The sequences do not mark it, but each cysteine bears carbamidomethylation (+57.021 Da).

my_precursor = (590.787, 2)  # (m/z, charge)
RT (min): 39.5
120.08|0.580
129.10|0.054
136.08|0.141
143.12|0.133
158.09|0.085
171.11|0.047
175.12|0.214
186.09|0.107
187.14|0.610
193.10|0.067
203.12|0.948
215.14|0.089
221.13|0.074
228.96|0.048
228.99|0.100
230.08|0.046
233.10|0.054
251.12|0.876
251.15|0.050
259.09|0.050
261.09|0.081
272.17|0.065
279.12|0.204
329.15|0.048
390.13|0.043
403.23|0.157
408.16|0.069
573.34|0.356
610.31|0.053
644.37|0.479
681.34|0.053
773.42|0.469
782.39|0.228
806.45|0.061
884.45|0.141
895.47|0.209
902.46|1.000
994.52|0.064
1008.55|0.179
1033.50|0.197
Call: FMEEAGIVER (confidence 99%)
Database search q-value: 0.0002
Order taken from the database: G6-I7, V8-E9
Fragment assignments: Imm-F at 120.08 | internal GI-CO at 143.12 | y1-NH3 at 158.09 | internal GI at 171.11 | y1 at 175.12 | internal ME-CO at 233.10 | a2 at 251.12 | internal EE at 259.09 | internal ME at 261.09 | b2 at 279.12 | internal MEE at 390.13 | y3 at 403.23 | b3 at 408.16 | y5 at 573.34 | y6 at 644.37 | y7 at 773.42 | y8-H2O at 884.45 | y8 at 902.46 | y9 at 1033.50

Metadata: The sample: organism: Metallosphaera javensis; material: whole cells; treatment: none (host monoculture). Digestion was done with trypsin. Fragmentation: HCD; instrument: Orbitrap Exploris 480.